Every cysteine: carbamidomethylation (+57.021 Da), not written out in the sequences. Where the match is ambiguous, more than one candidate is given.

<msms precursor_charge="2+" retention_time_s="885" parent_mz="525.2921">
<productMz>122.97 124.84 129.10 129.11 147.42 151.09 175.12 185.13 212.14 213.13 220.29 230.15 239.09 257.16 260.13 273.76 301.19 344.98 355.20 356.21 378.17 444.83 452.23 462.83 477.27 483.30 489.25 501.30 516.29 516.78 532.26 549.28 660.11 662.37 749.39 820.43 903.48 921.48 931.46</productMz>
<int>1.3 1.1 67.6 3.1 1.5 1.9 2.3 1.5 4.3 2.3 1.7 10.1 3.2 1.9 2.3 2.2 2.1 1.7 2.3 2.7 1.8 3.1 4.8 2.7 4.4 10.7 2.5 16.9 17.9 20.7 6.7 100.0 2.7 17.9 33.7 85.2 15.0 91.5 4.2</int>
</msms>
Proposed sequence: KTASLPGYGR (0.99)
Elemental formula: C46H76N14O14 | Matched intensity: 80% | Backbone bonds with an ion: 7 of 9 | Protein match: Actin-binding LIM protein 1 (ABLIM1, O14639) | Protein positions: 652-661 | Neutral mass: 1048.570 Da
Annotated peaks:
  175.12 y1
  212.14 b2-18
  213.13 b2-17
  230.15 b2
  260.13 int TAS
  301.19 b3
  355.20 int SLPG
  452.23 y4
  483.30 b5-18
  501.30 b5
  516.29 precursor-18^2+
  516.78 precursor-17^2+
  532.26 y5-17
  549.28 y5
  662.37 y6
  749.39 y7
  820.43 y8
  903.48 y9-18
  921.48 y9

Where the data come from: Biological source: Homo sapiens. Precursors were fragmented using HCD.